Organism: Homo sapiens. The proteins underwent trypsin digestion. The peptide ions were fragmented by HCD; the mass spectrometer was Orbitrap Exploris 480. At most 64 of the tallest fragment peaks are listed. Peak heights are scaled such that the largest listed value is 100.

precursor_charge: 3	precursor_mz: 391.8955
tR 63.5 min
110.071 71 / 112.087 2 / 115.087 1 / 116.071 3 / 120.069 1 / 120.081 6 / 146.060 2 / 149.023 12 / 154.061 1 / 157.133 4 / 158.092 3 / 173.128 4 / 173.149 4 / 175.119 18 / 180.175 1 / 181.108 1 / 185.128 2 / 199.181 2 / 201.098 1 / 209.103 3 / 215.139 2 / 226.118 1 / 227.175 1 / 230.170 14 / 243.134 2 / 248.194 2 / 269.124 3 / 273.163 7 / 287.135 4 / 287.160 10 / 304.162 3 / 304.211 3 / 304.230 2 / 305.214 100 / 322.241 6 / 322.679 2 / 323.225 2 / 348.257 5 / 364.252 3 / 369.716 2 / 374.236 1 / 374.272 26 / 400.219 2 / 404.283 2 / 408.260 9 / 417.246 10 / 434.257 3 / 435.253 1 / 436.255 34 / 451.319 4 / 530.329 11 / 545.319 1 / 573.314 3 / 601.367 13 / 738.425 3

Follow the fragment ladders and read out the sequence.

The precursor's neutral mass is 1172.665 Da, given m/z 391.8955 and charge 3+.

Here is the y series, read from the C-terminus and starting from water plus a proton (19.018):
y1 175.119: +156.101 = R
y2 304.162: +129.043 = E
y3 417.246: +113.084 = L/I
y4 530.329: +113.083 = L/I
y5 601.367: +71.038 = A
y6 738.425: +137.058 = H
Remaining mass between the last y ion and MH+: 435.25 = M with the terminal +304.21

Here is the b series, read from the N-terminus and starting from a proton (1.007):
b1 436.255: +435.248 = M with the terminal +304.21
b2 573.314: +137.059 = H

Peptide match [+304.2071]-MHAIIER; calc. mass 1172.666 Da. The ladders do not distinguish L from I.

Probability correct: 0.99
Marked peaks:
110.071 H immonium
112.087 R-NH3 immonium
157.133 int. AI-CO
158.092 y1-NH3
175.119 y1
181.108 int. HA-CO
185.128 int. AI
199.181 int. II-CO
209.103 int. HA
215.139 int. IE-CO
227.175 int. II
243.134 int. IE
287.135 y2-NH3
287.160 b2++
304.162 y2
305.214 intact tag
322.679 b3++
369.716 y6++
400.219 y3-NH3
408.260 a1
417.246 y3
436.255 b1
530.329 y4
545.319 a2
573.314 b2
601.367 y5
738.425 y6